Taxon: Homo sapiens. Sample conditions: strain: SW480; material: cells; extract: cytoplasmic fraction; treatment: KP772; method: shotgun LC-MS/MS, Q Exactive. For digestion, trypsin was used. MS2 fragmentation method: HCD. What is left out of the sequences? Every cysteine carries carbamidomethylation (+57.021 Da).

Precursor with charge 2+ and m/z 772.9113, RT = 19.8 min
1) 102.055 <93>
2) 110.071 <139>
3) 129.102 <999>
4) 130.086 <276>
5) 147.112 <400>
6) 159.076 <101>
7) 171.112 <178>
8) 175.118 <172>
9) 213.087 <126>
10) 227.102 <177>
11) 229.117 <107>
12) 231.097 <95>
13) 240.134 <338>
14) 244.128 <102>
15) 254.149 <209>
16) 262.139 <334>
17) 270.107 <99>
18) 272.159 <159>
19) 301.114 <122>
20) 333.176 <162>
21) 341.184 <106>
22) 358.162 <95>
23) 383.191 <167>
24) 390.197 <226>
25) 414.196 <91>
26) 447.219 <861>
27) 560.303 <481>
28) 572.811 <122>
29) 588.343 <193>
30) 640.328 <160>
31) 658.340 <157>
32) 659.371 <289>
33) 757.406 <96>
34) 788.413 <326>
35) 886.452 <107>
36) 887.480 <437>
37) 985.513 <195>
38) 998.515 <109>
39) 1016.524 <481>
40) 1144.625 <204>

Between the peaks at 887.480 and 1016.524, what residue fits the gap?
The two peaks differ by 129.044; this matches glutamate (E), residue mass 129.043.

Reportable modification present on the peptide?
No, none.

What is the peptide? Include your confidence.
LGTEKEVEVIGGADK 0.99

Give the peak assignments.
102.06,immonium E
129.10,y1-H2O
130.09,y1-NH3
147.11,y1
159.08,int. GT
171.11,b2
213.09,int. TE-H2O
229.12,int. EV
231.10,int. TE
244.13,y2-H2O
254.15,b3-H2O
262.14,y2
272.16,b3
301.11,int. GGAD
333.18,y3
358.16,int. EVE
383.19,b4-H2O
390.20,y4
447.22,y5
560.30,y6
572.81,y11 2+
640.33,b6-H2O
658.34,b6
659.37,y7
757.41,b7
788.41,y8
886.45,b8
887.48,y9
985.51,b9
998.52,y10-H2O
1016.52,y10
1144.63,y11

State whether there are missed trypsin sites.
missed=1; after K5.

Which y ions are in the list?
y1, y2, y3, y4, y5, y6, y7, y8, y9, y10 and y11.

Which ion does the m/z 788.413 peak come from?
The peak at m/z 788.413 is y8: the last 8 residues (EVIGGADK), charge 1+.

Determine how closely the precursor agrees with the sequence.
The error is -0.8 ppm relative to the theoretical m/z of 772.9120.